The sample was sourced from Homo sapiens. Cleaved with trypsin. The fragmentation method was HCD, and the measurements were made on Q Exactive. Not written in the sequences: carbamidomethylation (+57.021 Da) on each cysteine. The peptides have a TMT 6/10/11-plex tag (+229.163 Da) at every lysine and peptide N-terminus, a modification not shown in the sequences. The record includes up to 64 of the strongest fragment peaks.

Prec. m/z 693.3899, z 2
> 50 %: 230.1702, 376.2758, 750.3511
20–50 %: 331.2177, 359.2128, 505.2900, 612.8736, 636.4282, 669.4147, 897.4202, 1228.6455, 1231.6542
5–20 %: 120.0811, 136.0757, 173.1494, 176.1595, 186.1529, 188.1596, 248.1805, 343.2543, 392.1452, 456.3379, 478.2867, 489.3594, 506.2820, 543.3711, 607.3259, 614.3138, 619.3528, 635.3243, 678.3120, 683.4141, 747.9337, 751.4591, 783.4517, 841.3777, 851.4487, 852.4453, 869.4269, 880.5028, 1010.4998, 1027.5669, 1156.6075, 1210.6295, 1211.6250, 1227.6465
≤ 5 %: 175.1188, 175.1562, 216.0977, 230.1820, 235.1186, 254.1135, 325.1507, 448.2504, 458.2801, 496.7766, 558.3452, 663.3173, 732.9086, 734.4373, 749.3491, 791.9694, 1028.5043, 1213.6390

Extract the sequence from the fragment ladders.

The precursor is at m/z 693.3899, its charge is 2+, and its neutral mass is 1384.765 Da.

Reading the y ions from the C-terminus, with water plus a proton (19.018) as the start:
y1 376.2758: +357.2580 = K(+229.16)
y2 489.3594: +113.0836 = L/I
y3 636.4282: +147.0688 = F
y4 751.4591: +115.0309 = D
y5 880.5028: +129.0437 = E
y6 1027.5669: +147.0641 = F
Last y ion to whole peptide (MH+): 358.21 = E with the terminal +229.16

We read the b series from the N-terminus, starting from a proton (1.007):
b1 359.2128: +358.2055 = E with the terminal +229.16
b2 506.2820: +147.0692 = F
b3 635.3243: +129.0423 = E
b4 750.3511: +115.0268 = D
b5 897.4202: +147.0691 = F
b6 1010.4998: +113.0796 = L/I
Going from the last b ion to the whole peptide (MH+ minus water): 357.26 = K(+229.16)

The peptide assignment is EFEDFLK, for which the calculated mass is 1384.764 Da. The ladders do not distinguish L from I.

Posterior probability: 99%
Ion assignments:
ion	m/z
imm F	120.08
whole tag	230.17
a1	331.22
b1	359.21
y1	376.28
internal FED	392.15
a2	478.29
y2	489.36
b2	506.28
a3	607.33
b3	635.32
y3	636.43
b4	750.35
y4	751.46
a5	869.43
y5	880.50
b5	897.42
b6	1010.50
y6	1027.57